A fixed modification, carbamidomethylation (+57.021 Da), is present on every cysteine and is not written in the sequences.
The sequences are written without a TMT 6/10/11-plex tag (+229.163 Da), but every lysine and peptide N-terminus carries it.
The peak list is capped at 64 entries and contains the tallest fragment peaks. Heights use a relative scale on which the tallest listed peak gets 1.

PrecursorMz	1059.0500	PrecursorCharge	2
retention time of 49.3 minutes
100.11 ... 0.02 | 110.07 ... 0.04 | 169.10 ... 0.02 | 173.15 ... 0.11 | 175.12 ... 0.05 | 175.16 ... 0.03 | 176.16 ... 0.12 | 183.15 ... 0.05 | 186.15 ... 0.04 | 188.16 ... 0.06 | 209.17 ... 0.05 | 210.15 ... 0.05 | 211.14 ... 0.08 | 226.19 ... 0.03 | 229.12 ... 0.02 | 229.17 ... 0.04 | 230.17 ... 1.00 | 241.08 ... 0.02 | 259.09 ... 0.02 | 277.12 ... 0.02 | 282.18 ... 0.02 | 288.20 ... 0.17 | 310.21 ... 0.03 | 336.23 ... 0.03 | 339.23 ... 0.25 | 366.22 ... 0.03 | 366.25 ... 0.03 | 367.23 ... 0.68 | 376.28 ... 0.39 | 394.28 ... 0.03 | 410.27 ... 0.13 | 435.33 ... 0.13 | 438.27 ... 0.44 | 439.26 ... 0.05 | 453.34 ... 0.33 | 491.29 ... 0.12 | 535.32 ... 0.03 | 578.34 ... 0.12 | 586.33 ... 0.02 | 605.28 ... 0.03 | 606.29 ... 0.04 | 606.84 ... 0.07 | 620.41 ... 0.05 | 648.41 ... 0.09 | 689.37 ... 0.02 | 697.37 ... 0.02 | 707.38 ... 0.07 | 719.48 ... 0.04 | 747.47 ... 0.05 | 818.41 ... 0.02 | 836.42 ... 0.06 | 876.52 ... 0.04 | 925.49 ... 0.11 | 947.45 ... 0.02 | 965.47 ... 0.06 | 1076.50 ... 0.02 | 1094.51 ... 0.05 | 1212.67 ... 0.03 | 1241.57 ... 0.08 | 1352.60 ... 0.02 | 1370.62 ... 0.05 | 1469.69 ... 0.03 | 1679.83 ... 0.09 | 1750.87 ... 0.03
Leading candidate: HAPLVEFEEEESDK
Conf.: 99%
Lower-ranked matches: none found
Modified residues: only the fixed ones
Molecular formula: C88[13C]8H147N19[15N]2O32
Share of listed intensity explained: 70%
Bond coverage: 12 of 13
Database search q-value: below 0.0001
Protein: Methylcrotonoyl-CoA carboxylase subunit alpha, mitochondrial (Mccc1, Q99MR8)
Precursor neutral mass: 2116.085 Da
Ions assigned:
100.11 ... 0.02 [n/a] | 110.07 ... 0.04 [immonium H] | 169.10 ... 0.02 [internal AP] | 173.15 ... 0.11 [n/a] | 175.12 ... 0.05 [n/a] | 175.16 ... 0.03 [n/a] | 176.16 ... 0.12 [n/a] | 183.15 ... 0.05 [internal PL-CO] | 186.15 ... 0.04 [n/a] | 188.16 ... 0.06 [n/a] | 209.17 ... 0.05 [n/a] | 210.15 ... 0.05 [n/a] | 211.14 ... 0.08 [internal PL] | 226.19 ... 0.03 [n/a] | 229.12 ... 0.02 [internal VE] | 229.17 ... 0.04 [n/a] | 230.17 ... 1.00 [tag ion] | 241.08 ... 0.02 [internal EE-H2O] | 259.09 ... 0.02 [internal EE] | 277.12 ... 0.02 [internal EF] | 282.18 ... 0.02 [internal APL] | 288.20 ... 0.17 [n/a] | 310.21 ... 0.03 [internal PLV] | 336.23 ... 0.03 [n/a] | 339.23 ... 0.25 [a1] | 366.22 ... 0.03 [n/a] | 366.25 ... 0.03 [n/a] | 367.23 ... 0.68 [b1] | 376.28 ... 0.39 [y1] | 394.28 ... 0.03 [n/a] | 410.27 ... 0.13 [a2] | 435.33 ... 0.13 [n/a] | 438.27 ... 0.44 [b2] | 439.26 ... 0.05 [n/a] | 453.34 ... 0.33 [n/a] | 491.29 ... 0.12 [n/a] | 535.32 ... 0.03 [b3] | 578.34 ... 0.12 [y3] | 586.33 ... 0.02 [internal PLVEF] | 605.28 ... 0.03 [n/a] | 606.29 ... 0.04 [n/a] | 606.84 ... 0.07 [n/a] | 620.41 ... 0.05 [a4] | 648.41 ... 0.09 [b4] | 689.37 ... 0.02 [y4-H2O] | 697.37 ... 0.02 [n/a] | 707.38 ... 0.07 [y4] | 719.48 ... 0.04 [a5] | 747.47 ... 0.05 [b5] | 818.41 ... 0.02 [y5-H2O] | 836.42 ... 0.06 [y5] | 876.52 ... 0.04 [b6] | 925.49 ... 0.11 [n/a] | 947.45 ... 0.02 [y6-H2O] | 965.47 ... 0.06 [y6] | 1076.50 ... 0.02 [y7-H2O] | 1094.51 ... 0.05 [y7] | 1212.67 ... 0.03 [n/a] | 1241.57 ... 0.08 [y8] | 1352.60 ... 0.02 [y9-H2O] | 1370.62 ... 0.05 [y9] | 1469.69 ... 0.03 [y10] | 1679.83 ... 0.09 [y12] | 1750.87 ... 0.03 [y13]

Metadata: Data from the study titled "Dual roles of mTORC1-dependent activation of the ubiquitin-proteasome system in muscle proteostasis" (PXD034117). The sample was sourced from Mus musculus. Conditions of this sample: material: skeletal muscle. Digestion: trypsin. Measurements were performed with Q Exactive HF as the instrument.